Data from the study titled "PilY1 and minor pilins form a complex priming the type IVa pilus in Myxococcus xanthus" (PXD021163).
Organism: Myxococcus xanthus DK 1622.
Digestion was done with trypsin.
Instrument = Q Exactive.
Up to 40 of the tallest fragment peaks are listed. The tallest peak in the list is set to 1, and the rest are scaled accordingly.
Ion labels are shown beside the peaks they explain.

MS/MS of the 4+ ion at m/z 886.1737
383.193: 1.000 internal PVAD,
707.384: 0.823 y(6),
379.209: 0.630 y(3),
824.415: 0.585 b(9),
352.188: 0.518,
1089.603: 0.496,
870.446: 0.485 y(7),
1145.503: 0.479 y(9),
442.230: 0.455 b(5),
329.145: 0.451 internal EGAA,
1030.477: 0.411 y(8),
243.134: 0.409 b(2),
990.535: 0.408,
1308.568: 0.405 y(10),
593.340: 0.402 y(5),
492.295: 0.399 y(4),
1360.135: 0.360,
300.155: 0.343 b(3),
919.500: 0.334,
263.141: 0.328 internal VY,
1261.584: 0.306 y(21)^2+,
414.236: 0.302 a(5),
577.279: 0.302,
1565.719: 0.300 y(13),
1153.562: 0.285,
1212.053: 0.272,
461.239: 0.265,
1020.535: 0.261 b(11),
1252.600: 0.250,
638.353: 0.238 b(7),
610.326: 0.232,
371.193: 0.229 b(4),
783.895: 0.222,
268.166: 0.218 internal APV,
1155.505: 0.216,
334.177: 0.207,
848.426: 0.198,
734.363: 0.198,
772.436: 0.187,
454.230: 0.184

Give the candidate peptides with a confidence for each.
{"IEGAAPVADPVVNTNYDHLGTVYDC[+57.0215]YNTLFGR": "confident"}

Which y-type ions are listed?
y3, y4, y5, y6, y7, y8, y9, y10, y13 and y21.

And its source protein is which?
Matrix-associated zinc metalloprotease FibA (fibA, Q1CZD2), residues 258 to 289.

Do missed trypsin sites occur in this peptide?
Count: 0.